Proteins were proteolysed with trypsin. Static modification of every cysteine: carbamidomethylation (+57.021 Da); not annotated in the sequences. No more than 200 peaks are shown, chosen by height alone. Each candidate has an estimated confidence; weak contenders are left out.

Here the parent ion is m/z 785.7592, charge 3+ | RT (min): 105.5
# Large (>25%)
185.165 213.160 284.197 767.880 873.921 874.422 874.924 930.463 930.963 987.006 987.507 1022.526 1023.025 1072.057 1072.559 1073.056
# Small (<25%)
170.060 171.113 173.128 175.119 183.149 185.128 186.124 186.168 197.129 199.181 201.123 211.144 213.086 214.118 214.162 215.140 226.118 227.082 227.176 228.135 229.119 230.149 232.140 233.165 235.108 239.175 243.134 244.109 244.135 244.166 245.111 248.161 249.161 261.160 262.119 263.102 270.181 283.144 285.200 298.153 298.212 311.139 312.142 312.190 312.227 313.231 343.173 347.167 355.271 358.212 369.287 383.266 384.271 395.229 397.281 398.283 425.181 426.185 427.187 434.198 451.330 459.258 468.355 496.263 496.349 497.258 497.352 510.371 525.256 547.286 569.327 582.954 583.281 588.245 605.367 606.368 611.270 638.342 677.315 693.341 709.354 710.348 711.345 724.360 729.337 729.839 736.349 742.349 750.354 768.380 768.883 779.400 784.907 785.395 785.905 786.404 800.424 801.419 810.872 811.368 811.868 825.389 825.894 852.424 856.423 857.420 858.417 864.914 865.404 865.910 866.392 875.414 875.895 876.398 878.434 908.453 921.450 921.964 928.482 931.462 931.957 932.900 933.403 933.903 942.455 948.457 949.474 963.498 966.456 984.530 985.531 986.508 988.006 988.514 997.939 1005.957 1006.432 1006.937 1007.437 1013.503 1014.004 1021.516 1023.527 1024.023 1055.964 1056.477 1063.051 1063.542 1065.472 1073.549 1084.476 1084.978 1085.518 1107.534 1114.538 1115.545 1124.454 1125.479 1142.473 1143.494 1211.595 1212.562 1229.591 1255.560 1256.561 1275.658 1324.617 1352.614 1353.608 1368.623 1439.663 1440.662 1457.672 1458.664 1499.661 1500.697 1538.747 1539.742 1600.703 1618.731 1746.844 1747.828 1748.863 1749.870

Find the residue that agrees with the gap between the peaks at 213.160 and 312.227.
The interval measures 99.067 and matches valine (V), residue mass 99.068.

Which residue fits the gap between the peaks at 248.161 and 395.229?
A residue mass of 147.068, that of phenylalanine (F), matches the observed gap of 147.068.

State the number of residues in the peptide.
21 amino acid residues.

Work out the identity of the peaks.
- 248.16: y2
- 395.23: y3
- 605.37: y5
- 638.34: y10^2
- 724.36: y12^2
- 767.88: y13^2
- 825.39: y14^2
- 1746.84: y15
- 873.92: y15^2
- 930.46: y16^2
- 987.01: y17^2
- 1022.53: y18^2
- 1072.06: y19^2
- 213.16: b2
- 312.23: b3
- 383.27: b4
- 496.35: b5
- 230.15: y2-18
- 864.91: y15-18^2
- 865.40: y15-17^2
- 921.45: y16-18^2
- 1063.05: y19-18^2
- 1063.54: y19-17^2
- 185.17: a2
- 355.27: a4
- 468.36: a5
- 171.11: int. VA
- 183.15: int. LP-28
- 185.13: int. AL
- 199.18: int. LL-28
- 211.14: int. LP
- 213.09: int. PD
- 227.18: int. LL
- 233.17: int. LF-28
- 261.16: int. LF
- 284.20: int. IVA
- 298.21: int. ALL
- 312.19: int. TPL
- 358.21: int. PLF
- 397.28: int. IVAL
- 459.26: int. TPLF
- 186.17: a2 iso1
- 214.16: b2 iso1
- 285.20: int. IVA iso1
- 313.23: b3 iso1
- 384.27: b4 iso1
- 398.28: int. IVAL iso1
- 497.35: b5 iso1
- 606.37: y5 iso1
- 768.38: y13^2 iso1
- 768.88: y13^2 iso2
- 825.89: y14^2 iso1
- 865.91: y15-17^2 iso1
- 874.42: y15^2 iso1
- 874.92: y15^2 iso2
- 930.96: y16^2 iso1
- 931.46: y16^2 iso2
- 931.96: y16^2 iso3
- 987.51: y17^2 iso1
- 988.01: y17^2 iso2
- 988.51: y17^2 iso3
- 1023.03: y18^2 iso1
- 1023.53: y18^2 iso2
- 1024.02: y18^2 iso3
- 1072.56: y19^2 iso1
- 1073.06: y19^2 iso2
- 1073.55: y19^2 iso3

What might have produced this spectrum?
- VIVALLPDSGDRYYSTPLFTK: very strong, 99%

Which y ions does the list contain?
y2, y3, y5, y10, y12, y13, y14, y15, y16, y17, y18 and y19.

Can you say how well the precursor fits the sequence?
Since the calculated m/z is 785.7580, the error works out to +1.5 ppm.